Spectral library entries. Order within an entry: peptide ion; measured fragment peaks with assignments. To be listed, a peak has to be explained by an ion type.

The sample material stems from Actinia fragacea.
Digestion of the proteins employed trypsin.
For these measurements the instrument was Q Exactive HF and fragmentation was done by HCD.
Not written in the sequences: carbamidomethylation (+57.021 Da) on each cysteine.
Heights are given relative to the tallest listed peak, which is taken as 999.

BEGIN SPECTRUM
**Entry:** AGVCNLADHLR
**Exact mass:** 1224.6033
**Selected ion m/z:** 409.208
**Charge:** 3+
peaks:
MZ 110.072 | rel_int 999 | ann imm. H
MZ 611.329 | rel_int 497 | ann y5
MZ 175.119 | rel_int 467 | ann y1
MZ 133.043 | rel_int 428 | ann imm. C(cam)
MZ 425.262 | rel_int 416 | ann y3
MZ 540.290 | rel_int 296 | ann y4
MZ 724.409 | rel_int 263 | ann y6
MZ 499.745 | rel_int 212 | ann y8(2+)
MZ 838.452 | rel_int 195 | ann y7
MZ 491.233 | rel_int 194 | ann y8-17(2+)
MZ 101.072 | rel_int 156 | ann a2
MZ 200.140 | rel_int 153 | ann a3
MZ 129.066 | rel_int 151 | ann b2
MZ 998.478 | rel_int 105 | ann y8
MZ 388.164 | rel_int 92 | ann b4
MZ 228.134 | rel_int 92 | ann b3
MZ 288.204 | rel_int 76 | ann y2
MZ 158.093 | rel_int 70 | ann y1-17
END SPECTRUM
ID confidence: 0.99